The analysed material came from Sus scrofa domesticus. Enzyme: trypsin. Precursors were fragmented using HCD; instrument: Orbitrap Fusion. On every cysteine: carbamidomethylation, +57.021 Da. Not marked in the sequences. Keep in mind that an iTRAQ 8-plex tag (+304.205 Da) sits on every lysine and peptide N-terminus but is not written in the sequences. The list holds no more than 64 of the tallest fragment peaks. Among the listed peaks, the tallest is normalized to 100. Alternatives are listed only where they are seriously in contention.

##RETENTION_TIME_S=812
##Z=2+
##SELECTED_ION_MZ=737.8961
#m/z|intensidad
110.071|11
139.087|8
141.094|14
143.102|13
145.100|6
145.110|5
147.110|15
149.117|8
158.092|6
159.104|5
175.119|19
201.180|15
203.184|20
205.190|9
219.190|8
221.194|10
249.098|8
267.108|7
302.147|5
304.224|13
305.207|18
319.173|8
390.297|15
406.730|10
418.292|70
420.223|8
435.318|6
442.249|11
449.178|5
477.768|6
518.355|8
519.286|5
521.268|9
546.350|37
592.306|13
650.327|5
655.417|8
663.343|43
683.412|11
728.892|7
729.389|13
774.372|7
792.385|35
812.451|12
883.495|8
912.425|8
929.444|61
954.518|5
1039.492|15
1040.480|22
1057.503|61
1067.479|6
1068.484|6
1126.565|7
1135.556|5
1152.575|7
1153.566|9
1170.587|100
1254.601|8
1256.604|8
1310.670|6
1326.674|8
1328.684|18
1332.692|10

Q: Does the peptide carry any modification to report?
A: No, none to report.

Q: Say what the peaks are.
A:
ion	m/z
y1 +R	175.119
y3 +GS	319.173
y4 +T	420.223
y5 +T	521.268
y6 +A	592.306
y7 +A	663.343
y8 +E	792.385
y9 +H	929.444
y10 +Q	1057.503
b2 +LQ	546.350
b3 +H	683.412
b4 +E	812.451
b5 +A	883.495
b5^2+	442.249
b6^2+ +A	477.768
y1-NH3	158.092
y3-NH3	302.147
y8-H2O	774.372
y9-NH3	912.425
y10-H2O	1039.492
y10-NH3	1040.480
b7-H2O^2+	519.286
a2	518.355
a3	655.417
p-H2O^2+	728.892
p-NH3^2+	729.389
internal-HE-H2O	249.098
internal-HE	267.108
Imm-H	110.071

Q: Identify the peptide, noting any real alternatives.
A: LQHEAATTGSR (confident)

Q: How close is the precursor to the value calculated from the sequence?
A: Theoretical m/z = 737.8994, thus error = -4.5 ppm.

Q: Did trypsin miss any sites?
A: No site was missed.

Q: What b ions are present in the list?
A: b2, b3, b4, b5 and b6.

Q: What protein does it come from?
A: Adenylosuccinate synthetase isozyme 1 (ADSS1, A4Z6H0), residues 22 to 32; the same sequence is also encoded elsewhere (other genes: 1).